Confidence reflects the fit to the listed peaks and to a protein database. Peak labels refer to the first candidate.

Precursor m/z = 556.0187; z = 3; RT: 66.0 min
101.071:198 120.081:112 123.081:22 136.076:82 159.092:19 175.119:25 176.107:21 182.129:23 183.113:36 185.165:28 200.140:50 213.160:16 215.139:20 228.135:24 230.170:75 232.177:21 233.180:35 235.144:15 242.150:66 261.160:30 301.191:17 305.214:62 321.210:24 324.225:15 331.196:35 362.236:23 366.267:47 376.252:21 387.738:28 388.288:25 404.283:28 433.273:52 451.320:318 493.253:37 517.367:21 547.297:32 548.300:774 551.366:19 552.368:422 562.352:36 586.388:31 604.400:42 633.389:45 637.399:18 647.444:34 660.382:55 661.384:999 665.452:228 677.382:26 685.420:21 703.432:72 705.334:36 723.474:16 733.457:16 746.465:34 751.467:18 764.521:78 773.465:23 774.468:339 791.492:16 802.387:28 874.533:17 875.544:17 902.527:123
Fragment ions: 101.071 -> immonium Q, 185.165 -> int VL-CO, 200.140 -> int QV-CO, 213.160 -> int VL, 215.139 -> int LT, 228.135 -> int QV, 242.150 -> int LQ, 305.214 -> whole tag, 324.225 -> y3-H2O^2, 362.236 -> b1, 433.273 -> b2, 451.320 -> y1, 548.300 -> b3, 551.366 -> y7-NH3^2, 552.368 -> y2, 633.389 -> a4, 647.444 -> y3-H2O, 661.384 -> b4, 665.452 -> y3, 764.521 -> y4, 774.468 -> b5, 874.533 -> a6, 875.544 -> y5-NH3, 902.527 -> b6
Likeliest peptide: (tmtpro)-GADLLQVLTK(tmtpro)
Conf.: 99%
Other contenders: -
Mods: a TMTpro tag on the N-terminus and a TMTpro tag on K10
Formula: C63[13C]14H134N14[15N]4O21
Monoisotopic mass: 1665.0322 Da
Precursor error: +1.2 ppm
Intensity explained: 75%
Bond coverage: 9 of 9
From protein: Triokinase/FMN cyclase (TKFC, Q3LXA3)
Residues: 513-522
Protein's organism: Homo sapiens
Observed mass: 1665.034 Da
Termini: one end was not made by the enzyme
Stretches of unproven order: none

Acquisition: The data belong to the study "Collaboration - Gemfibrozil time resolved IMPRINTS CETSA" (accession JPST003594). Sample: Homo sapiens. Sample details: strain: PC3; fraction: 18. Digestion protease: trypsin. The instrument was Q Exactive, and the fragmentation method was HCD.